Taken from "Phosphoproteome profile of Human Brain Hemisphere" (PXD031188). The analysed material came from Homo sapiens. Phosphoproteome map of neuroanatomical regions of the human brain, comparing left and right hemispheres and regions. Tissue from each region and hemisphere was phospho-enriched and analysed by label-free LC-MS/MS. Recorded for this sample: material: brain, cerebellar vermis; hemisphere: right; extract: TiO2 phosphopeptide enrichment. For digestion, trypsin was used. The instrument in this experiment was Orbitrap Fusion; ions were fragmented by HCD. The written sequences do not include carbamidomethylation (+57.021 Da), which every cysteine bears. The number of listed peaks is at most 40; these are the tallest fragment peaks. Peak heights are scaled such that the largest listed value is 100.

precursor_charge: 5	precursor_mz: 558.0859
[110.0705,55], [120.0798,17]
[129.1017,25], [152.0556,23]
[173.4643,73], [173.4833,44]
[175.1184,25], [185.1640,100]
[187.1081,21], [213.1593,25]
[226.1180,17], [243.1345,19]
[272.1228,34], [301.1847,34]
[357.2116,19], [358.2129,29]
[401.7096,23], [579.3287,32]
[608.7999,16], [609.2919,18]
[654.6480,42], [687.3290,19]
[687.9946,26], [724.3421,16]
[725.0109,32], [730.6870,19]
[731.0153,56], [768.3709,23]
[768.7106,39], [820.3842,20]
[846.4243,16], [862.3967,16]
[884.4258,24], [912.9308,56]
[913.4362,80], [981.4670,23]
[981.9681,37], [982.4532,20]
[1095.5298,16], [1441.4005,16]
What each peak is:
y1 +R	175.12
y5	579.33
y11²⁺	687.33
y13²⁺ +HE	820.38
y14²⁺ +K	884.43
y15²⁺ +G	912.93
y16²⁺ +H	981.47
y16³⁺	654.65
y18²⁺ +EV	1095.53
y18³⁺	730.69
y19³⁺ +I	768.37
b2 +VL	213.16
y3-NH3	358.21
a2	185.16
internal IE	243.13
internal GDV	272.12
H immonium	110.07
F immonium	120.08
y19³⁺ iso1	768.71
y15²⁺ iso1	913.44
y16²⁺ iso1	981.97
Top candidate: VLGDVIEVHGKHEERQDEHGFISR - high
Chemical formula: C120H188N38O39 | Monoisotopic mass: 2785.3896 Da | Precursor error: +1.3 ppm | Matched intensity: 59% | Bonds covered: 10 of 23 | Protein match: Alpha-crystallin B chain (CRYAB, P02511) | Residues: 93-116 | Organism: Homo sapiens | Order not fixed by the main ion series: V1-L2, G3-V5, E7-V8, H12-E13, E14-H19, G20-S23